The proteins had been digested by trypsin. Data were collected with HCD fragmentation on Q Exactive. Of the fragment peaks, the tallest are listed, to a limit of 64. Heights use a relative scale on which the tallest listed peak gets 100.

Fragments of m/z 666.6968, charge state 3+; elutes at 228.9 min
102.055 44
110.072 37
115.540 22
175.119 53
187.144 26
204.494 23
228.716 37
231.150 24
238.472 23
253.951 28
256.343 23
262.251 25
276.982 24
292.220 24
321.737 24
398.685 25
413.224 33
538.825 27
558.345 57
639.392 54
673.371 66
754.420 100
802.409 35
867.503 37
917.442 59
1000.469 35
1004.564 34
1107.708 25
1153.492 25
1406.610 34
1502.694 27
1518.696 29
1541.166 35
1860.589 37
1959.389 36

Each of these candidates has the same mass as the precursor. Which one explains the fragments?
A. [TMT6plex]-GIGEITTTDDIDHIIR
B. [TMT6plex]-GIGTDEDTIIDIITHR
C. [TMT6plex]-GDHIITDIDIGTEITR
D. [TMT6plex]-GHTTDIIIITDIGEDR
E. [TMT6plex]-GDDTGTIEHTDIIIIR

Pick B, [TMT6plex]-GIGTDEDTIIDIITHR. Totals of matched b and y ions: 1 for A, 9 for B, 1 for C, 1 for D and 1 for E.

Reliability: 0.99
Peak labels:
ion	m/z
y1	175.119
y3	413.224
y5	639.392
y6	754.420
y7	867.503
b4	558.345
b5	673.371
b6	802.409
b7	917.442
b8-H2O	1000.469
imm. E	102.055
imm. H	110.072